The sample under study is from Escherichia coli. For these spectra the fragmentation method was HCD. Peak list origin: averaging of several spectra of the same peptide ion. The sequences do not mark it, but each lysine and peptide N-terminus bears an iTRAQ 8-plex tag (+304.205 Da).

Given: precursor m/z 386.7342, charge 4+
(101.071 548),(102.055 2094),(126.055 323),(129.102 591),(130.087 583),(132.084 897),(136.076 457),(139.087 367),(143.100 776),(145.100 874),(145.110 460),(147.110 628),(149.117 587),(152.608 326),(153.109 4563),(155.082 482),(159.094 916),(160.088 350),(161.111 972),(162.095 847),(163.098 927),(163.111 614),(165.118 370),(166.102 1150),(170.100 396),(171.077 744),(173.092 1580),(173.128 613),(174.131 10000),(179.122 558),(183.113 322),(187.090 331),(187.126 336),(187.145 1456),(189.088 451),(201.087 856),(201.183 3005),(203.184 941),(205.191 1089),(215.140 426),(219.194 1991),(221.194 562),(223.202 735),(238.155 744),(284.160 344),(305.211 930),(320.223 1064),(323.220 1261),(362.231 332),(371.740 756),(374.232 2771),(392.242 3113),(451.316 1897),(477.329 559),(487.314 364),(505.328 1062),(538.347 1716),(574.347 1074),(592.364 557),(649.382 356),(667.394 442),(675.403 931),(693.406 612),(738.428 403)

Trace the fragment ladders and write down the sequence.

The precursor appears at m/z 386.7342 with charge 4+; its neutral mass is 1542.908 Da.

Stepping through the y ions from the C-terminus, beginning from water plus a proton (19.018):
y1 451.316: +432.298 = K(+304.21)
y2 538.347: +87.031 = S
y3 667.394: +129.047 = E
y4 738.428: +71.034 = A
MH+ - last y ion: 805.49 = residues not identified by this step

b series, N-terminal residue first, counted from a proton (1.007):
b1 392.242: +391.235 = S with the terminal +304.21
b2 505.328: +113.086 = L/I
b3 592.364: +87.036 = S
b4 693.406: +101.042 = T

Joining the ladders at b 693.406 and y 738.428: 113.09 = L/I

Assigned peptide SISTIAESK, theoretical mass 1542.908 Da. Caveat: nothing in these steps tells L from I.

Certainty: firm
Matched peaks: 451.32 (y1), 538.35 (y2), 667.39 (y3), 738.43 (y4), 392.24 (b1), 505.33 (b2), 592.36 (b3), 693.41 (b4), 649.38 (y3-H2O), 487.31 (b2-H2O), 574.35 (b3-H2O), 675.40 (b4-H2O), 477.33 (a2), 102.06 (imm. E), 305.21 (whole tag)